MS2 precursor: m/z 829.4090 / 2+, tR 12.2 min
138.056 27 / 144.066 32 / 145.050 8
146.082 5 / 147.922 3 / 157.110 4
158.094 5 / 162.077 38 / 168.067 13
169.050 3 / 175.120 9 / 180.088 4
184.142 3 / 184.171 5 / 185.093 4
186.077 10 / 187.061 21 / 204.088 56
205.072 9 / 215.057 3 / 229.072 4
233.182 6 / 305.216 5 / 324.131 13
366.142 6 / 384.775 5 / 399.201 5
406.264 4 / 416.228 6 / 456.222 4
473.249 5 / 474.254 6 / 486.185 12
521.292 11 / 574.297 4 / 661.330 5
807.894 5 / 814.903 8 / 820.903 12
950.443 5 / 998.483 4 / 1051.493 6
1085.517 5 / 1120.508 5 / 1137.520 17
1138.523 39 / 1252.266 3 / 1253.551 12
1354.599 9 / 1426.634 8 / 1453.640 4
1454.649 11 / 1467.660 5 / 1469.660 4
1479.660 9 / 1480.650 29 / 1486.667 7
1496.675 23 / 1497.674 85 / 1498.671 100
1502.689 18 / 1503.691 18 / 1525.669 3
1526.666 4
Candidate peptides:
#1 (+304.21)-TDSTSSNSTGPSGR [0.90]
Modified residues: a TMTpro tag on the N-terminus
Formula: C58[13C]7H109N19[15N]2O29
Bonds covered: 7 of 13
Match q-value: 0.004
From protein: G protein-regulated inducer of neurite outgrowth 1 (Gprin1, Q3UNH4)
Position in protein: 343-356
Organism: Mus musculus
Precursor neutral mass: 1656.803 Da
Fragment assignments: 157.110 (y1-H2O); 158.094 (y1-NH3); 175.120 (y1); 305.216 (whole tag); 399.201 (y4-NH3); 406.264 (b1); 416.228 (y4); 456.222 (y5-NH3); 473.249 (y5); 521.292 (b2); 574.297 (y6); 661.330 (y7); 1137.520 (y12)

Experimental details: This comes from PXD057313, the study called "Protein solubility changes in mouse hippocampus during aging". Derived from Mus musculus. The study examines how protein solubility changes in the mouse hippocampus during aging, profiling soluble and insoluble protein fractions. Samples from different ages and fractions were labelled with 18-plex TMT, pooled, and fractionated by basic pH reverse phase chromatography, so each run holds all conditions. Experimental condition: run type: fraction series; material: hippocampus; fraction: 20. The digestion used trypsin. Spectra were recorded on Orbitrap Exploris 480 using HCD fragmentation.